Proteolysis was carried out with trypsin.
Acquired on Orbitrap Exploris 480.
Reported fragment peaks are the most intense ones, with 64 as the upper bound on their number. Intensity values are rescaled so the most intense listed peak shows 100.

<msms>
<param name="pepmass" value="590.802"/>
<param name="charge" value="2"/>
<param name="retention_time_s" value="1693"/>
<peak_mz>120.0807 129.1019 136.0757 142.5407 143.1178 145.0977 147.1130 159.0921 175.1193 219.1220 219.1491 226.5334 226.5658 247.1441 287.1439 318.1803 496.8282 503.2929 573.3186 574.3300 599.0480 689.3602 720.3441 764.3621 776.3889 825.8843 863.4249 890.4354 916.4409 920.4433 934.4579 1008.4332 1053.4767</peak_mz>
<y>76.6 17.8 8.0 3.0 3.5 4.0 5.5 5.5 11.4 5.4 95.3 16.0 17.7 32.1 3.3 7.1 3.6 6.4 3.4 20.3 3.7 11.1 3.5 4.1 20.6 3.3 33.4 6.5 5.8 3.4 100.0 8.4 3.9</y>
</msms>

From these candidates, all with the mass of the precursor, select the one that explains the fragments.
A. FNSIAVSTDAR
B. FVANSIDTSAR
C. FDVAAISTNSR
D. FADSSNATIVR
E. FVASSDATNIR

E, namely FVASSDATNIR. For the b and y ions, the match counts are 1 for A, 5 for B, 1 for C, 1 for D and 9 for E.

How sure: confident, 99%
Fragment ions: {"F immonium": 120.0807, "y1": 175.1193, "a2": 219.1491, "b2": 247.1441, "b3": 318.1803, "y4": 503.2929, "y5": 574.3300, "y6": 689.3602, "y7": 776.3889, "y8": 863.4249, "y9-H2O": 916.4409, "y9": 934.4579}